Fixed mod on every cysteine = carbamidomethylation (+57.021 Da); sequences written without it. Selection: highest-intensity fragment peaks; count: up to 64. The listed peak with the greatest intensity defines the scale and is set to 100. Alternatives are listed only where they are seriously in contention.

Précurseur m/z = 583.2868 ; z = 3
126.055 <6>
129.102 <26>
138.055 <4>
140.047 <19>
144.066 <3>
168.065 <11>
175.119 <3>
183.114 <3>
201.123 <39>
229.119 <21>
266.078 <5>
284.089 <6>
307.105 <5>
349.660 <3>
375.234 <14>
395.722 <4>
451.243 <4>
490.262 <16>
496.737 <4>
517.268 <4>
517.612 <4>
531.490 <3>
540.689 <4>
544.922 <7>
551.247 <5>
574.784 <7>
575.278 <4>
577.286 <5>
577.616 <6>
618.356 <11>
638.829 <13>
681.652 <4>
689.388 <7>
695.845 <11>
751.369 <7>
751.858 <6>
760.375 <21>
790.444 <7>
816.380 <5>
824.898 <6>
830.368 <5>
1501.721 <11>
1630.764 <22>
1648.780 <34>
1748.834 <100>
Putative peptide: VEENKDDQTAKDLSR (almost certain)
PTMs: none; Molecular formula: C70H118N22O30; Calculated mass: 1746.8384 Da; Mass error: +0.1 ppm; Explained intensity: 56%; Bond coverage: 13 of 14; Neutral mass: 1746.839 Da; Order not shown by the fragments: L13-S14
Matched peaks: 175.12 is y1, 201.12 is a2, 229.12 is b2, 349.66 is b6-NH3++, 375.23 is y3, 395.72 is y7++, 451.24 is y8-NH3++, 490.26 is y4, 517.27 is y9++, 574.78 is y10++, 577.29 is prec-H2O+++, 577.62 is prec-NH3+++, 618.36 is y5, 638.83 is y11++, 689.39 is y6, 695.85 is y12++, 751.37 is y13-H2O++, 751.86 is y13-NH3++, 760.38 is y13++, 790.44 is y7, 816.38 is y14-NH3++, 824.90 is y14++, 830.37 is b7, 1501.72 is y13-H2O, 1630.76 is y14-H2O, 1648.78 is y14

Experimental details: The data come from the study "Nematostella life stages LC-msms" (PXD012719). The sample derives from Nematostella vectensis. Digestion was done with trypsin. Mass spectrometer: Q Exactive. Multiply charged fragments may be listed at their singly charged m/z, since the data were charge-deconvoluted.